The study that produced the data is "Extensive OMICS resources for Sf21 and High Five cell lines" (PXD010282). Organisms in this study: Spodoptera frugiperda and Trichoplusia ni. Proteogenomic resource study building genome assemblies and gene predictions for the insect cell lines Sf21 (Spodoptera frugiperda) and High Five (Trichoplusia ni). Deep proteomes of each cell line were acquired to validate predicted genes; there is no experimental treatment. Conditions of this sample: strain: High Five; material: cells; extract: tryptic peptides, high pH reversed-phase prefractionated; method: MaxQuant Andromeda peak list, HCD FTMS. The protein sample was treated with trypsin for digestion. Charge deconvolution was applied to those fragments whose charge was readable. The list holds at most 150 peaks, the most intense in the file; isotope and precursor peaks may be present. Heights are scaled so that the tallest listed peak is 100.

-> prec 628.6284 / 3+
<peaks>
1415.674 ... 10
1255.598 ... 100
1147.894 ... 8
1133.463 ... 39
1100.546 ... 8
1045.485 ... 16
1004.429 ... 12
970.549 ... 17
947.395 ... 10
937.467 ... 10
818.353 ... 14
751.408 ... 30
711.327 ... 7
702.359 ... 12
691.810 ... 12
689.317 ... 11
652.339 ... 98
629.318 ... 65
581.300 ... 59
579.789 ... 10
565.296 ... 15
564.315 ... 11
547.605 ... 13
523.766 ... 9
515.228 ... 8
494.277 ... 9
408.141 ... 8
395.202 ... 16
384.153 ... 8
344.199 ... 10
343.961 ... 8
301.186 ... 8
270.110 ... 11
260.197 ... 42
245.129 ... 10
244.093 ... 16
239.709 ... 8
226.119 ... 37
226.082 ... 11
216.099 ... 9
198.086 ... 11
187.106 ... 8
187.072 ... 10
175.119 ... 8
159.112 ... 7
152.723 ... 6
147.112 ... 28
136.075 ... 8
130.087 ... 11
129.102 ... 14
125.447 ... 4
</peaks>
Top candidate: PFVSEEEEGEVASVGYR (near certain, 99%)
Molecular formula: C82H122N20O31 | Precursor mass error: +2.6 ppm | Backbone bonds with an ion: 12 of 16 | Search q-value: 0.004 | Termini: one end was not made by the enzyme | Residues whose order the peaks leave open: P1-F2, S4-E6, G15-Y16
Annotated peaks: immonium Y (136.075); y1 (175.119); b2 (245.129); b3 (344.199); y3 (395.202); y4 (494.277); y5 (581.300); y6 (652.339); b6 (689.317); y7 (751.408); b7 (818.353); y9 (937.467); b8 (947.395); b9 (1004.429); b10 (1133.463)